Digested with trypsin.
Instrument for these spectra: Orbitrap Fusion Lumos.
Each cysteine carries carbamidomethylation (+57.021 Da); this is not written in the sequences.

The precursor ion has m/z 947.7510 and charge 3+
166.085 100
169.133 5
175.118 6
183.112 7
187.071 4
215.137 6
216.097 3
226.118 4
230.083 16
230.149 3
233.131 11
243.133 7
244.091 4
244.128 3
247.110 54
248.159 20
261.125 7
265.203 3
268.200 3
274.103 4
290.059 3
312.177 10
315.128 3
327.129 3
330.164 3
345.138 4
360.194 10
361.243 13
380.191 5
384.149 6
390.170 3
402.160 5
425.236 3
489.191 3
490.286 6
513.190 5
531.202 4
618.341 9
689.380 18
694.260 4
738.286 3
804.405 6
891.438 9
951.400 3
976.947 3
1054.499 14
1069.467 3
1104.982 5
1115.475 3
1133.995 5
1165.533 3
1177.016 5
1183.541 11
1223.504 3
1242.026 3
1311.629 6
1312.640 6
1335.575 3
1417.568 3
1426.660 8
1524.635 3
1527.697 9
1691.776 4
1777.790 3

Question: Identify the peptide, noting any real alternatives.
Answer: VM(ox)IESGAGESSSYTDKEYSDAGAEITK 99%

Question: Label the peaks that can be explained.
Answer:
| m/z | ion |
|---|---|
| 183.112 | b2-CH4SO |
| 187.071 | internal-GE |
| 215.137 | internal-IT |
| 216.097 | internal-SGA |
| 230.149 | y2-H2O |
| 233.131 | internal-M(ox)I-CO |
| 243.133 | internal-IE |
| 244.091 | internal-DAG |
| 244.128 | internal-DK |
| 247.110 | b2 |
| 248.159 | y2 |
| 261.125 | internal-M(ox)I |
| 274.103 | internal-ESG |
| 315.128 | internal-GAGE |
| 330.164 | internal-IES |
| 345.138 | internal-ESGA |
| 360.194 | b3 |
| 361.243 | y3 |
| 390.170 | internal-M(ox)IE |
| 425.236 | b4-CH4SO |
| 490.286 | y4 |
| 618.341 | y6 |
| 689.380 | y7 |
| 804.405 | y8 |
| 891.438 | y9 |
| 1054.499 | y10 |
| 1069.467 | y20^2+ |
| 1104.982 | y21^2+ |
| 1165.533 | y11-H2O |
| 1177.016 | y23^2+ |
| 1183.541 | y11 |
| 1311.629 | y12 |
| 1312.640 | y12 iso1 |
| 1426.660 | y13 |
| 1527.697 | y14 |
| 1777.790 | y16 |

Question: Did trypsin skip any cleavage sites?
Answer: 1 (after K16).

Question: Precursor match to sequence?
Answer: Computed m/z 947.7588, giving -8.2 ppm error.

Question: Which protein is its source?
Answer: alanine dehydrogenase (Fjoh_2909, A5FFU7), residues 61 to 87.

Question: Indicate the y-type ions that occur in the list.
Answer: y2, y3, y4, y6, y7, y8, y9, y10, y11, y12, y13, y14, y16, y20, y21 and y23.